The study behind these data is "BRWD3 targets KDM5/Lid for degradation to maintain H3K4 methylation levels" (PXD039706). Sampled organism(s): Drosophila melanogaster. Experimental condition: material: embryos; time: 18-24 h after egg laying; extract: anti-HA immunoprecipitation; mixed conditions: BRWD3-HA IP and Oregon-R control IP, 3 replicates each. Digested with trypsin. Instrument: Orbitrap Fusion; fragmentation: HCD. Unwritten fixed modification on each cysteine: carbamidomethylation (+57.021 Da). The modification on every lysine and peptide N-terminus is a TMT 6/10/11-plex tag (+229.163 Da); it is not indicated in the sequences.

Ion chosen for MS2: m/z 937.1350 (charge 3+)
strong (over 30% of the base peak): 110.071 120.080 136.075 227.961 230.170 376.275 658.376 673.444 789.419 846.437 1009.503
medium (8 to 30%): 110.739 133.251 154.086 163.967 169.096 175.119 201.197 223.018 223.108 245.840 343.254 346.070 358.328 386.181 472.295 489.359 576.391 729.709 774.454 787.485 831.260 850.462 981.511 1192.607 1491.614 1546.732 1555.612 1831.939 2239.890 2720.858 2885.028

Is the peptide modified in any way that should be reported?
No, there is none to report.

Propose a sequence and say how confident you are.
  LEWMGYISYDGSNNYNPSLK 0.99

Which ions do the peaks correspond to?
376.275  y1+
489.359  y2+
576.391  y3+
673.444  y4+
787.485  y5+
343.254  b1+
472.295  b2+
658.376  b3+
789.419  b4+
846.437  b5+
1009.503  b6+
981.511  a6+
136.075  imm. Y
230.170  tag ion